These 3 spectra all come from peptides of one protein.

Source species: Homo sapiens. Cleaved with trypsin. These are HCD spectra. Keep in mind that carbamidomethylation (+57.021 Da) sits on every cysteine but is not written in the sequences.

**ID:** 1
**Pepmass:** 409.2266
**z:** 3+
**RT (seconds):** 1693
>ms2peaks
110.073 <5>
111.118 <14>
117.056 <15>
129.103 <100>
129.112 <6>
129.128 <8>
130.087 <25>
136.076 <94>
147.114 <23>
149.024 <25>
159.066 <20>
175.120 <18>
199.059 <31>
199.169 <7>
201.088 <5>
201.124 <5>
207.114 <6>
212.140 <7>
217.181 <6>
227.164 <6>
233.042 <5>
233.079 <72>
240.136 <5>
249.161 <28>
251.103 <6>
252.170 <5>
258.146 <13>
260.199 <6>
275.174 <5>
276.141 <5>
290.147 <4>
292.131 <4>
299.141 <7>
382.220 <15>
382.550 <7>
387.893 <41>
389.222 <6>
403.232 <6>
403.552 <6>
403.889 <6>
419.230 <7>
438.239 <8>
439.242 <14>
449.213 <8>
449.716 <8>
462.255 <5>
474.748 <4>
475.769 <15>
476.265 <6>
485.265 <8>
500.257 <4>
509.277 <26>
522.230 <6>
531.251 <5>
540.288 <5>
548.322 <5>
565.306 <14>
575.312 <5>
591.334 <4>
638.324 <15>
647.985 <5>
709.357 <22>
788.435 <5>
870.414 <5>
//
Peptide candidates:
1) M[Oxidation]KLKAEAYQK [0.99]
Annotated peaks:
129.103 y1-H2O
136.076 Y immonium
387.893 p-CH4SO^3
509.277 y4
130.087 y1-NH3
147.114 y1
709.357 y6
475.769 y8^2
638.324 y5
258.146 y2-NH3
438.239 y3
419.230 y7^2
212.140 b2-CH4SO
389.222 b3
476.265 b8^2
403.889 p-NH3^3 13C
403.232 p-H2O^3
403.552 p-NH3^3
540.288 b9^2
276.141 b2
788.435 b7
275.174 y2

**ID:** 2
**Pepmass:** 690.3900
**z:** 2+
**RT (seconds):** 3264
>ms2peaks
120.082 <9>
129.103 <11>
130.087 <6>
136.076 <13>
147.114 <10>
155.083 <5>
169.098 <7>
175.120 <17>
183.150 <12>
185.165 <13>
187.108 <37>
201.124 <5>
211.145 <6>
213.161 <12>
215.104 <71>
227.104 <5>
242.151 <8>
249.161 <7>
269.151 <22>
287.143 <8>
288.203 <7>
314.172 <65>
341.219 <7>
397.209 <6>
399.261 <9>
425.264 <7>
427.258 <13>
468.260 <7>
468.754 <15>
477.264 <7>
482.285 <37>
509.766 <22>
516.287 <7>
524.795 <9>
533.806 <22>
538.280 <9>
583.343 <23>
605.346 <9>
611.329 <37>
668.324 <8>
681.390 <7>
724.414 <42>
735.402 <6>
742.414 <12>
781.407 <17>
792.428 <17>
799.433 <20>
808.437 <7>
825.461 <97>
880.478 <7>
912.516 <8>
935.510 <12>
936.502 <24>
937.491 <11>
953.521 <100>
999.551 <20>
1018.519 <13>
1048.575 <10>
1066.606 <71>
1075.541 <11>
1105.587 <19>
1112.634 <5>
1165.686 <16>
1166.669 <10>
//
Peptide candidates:
1) N[Deamidated]VVLQTLEGHLR [0.99]
Annotated peaks:
953.521 y8
825.461 y7
215.104 b2
1066.606 y9
314.172 b3
724.414 y6
611.329 y5
482.285 y4
187.108 a2
936.502 y8-NH3
583.343 y10^2
533.806 y9^2
175.120 y1
468.754 y8-NH3^2
427.258 b4
185.165 int(VL-CO)
213.161 int(VL)
935.510 y8-H2O
1075.541 b10-NH3
399.261 a4
242.151 int(LQ)
477.264 y8^2
880.478 b8-H2O
341.219 int(VLQ)
288.203 y2
425.264 y3
468.260 y8-H2O^2
808.437 y7-NH3
681.390 p-H2O^2

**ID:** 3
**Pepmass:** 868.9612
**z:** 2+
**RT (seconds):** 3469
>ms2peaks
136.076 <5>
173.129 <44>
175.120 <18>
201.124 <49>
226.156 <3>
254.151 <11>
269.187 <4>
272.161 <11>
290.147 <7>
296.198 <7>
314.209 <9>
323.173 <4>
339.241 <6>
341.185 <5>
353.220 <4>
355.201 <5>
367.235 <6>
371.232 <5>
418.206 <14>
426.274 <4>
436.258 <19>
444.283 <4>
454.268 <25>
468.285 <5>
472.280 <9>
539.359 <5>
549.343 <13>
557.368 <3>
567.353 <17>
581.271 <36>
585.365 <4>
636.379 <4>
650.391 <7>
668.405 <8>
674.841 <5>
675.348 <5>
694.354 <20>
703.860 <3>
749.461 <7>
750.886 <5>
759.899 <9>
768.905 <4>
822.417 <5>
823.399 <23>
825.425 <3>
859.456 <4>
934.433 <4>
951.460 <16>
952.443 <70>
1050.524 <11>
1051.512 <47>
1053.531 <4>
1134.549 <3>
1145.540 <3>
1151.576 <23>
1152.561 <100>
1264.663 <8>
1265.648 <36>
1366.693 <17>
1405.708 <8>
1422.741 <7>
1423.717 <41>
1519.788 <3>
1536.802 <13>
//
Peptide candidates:
1) SILGTLTVEQ[Deamidated]IYQDR [0.99]
Annotated peaks:
1152.561 y9
952.443 y7
201.124 b2
1051.512 y8
173.129 a2
1423.717 y12
1265.648 y10
581.271 y4
454.268 b5-H2O
823.399 y6
694.354 y5
175.120 y1
567.353 b6-H2O
1366.693 y11
418.206 y3
1536.802 y13
254.151 int(LGT-H2O)
272.161 int(LGT)
314.209 b3
759.899 y13-H2O^2
472.280 b5
1405.708 y12-H2O
668.405 b7-H2O
296.198 b3-H2O
290.147 y2
675.348 y11-H2O^2 13C
371.232 b4
674.841 y11-H2O^2
136.076 Y immonium
585.365 b6
444.283 a5
768.905 y13^2
353.220 b4-H2O
934.433 y7-H2O
1134.549 y9-H2O
557.368 a6

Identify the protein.
Flotillin-2 (FLOT2, Q14254).

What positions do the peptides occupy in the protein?
NVVLQTLEGHLR (101-112), SILGTLTVEQIYQDR (113-127), MKLKAEAYQK (341-350).

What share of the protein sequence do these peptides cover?
Sequence coverage is 9% (37 of 428 residues).